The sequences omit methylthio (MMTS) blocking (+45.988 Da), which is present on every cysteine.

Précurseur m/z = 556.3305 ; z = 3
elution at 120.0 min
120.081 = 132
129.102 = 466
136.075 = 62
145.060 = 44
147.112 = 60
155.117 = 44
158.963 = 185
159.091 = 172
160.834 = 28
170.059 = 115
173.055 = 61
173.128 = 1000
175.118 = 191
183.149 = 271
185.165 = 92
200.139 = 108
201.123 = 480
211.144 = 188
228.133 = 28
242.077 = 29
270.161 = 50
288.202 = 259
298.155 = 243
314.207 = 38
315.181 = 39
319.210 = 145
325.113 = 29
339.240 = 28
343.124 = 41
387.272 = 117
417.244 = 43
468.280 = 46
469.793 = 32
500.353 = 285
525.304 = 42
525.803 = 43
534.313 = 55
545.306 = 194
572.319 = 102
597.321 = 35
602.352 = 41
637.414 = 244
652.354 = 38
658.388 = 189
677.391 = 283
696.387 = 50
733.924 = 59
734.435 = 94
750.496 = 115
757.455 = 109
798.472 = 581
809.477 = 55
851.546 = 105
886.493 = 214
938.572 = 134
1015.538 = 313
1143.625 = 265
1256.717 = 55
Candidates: {"TVIPIKEEVLQEIR": 0.65, "TVIPLKEEVLQEIR": 0.35}
Measured neutral mass: 1665.970 Da
Annotated peaks for the leading candidate:
173.128  a2
175.118  y1
183.149  internal IP-28
201.123  b2
211.144  internal IP
288.202  y2
314.207  b3
339.240  internal PIK
417.244  y3
468.280  internal PIKE
545.306  y4
572.319  y9(2+)
597.321  internal PIKEE
658.388  y5
677.391  y11(2+)
696.387  internal PIKEEV
733.924  y12(2+)
757.455  y6
886.493  y7
1015.538  y8
1143.625  y9
1256.717  y10

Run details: Taxon: Saccharomyces cerevisiae. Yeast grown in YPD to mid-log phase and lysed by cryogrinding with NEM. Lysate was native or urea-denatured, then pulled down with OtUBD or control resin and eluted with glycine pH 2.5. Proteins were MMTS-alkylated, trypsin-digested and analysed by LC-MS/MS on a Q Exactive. Recorded for this sample: material: whole cell lysate, affinity pulldown eluate; medium: YPD; time: mid-exponential phase. Cleavage enzyme: trypsin. The mass spectrometer was Q Exactive.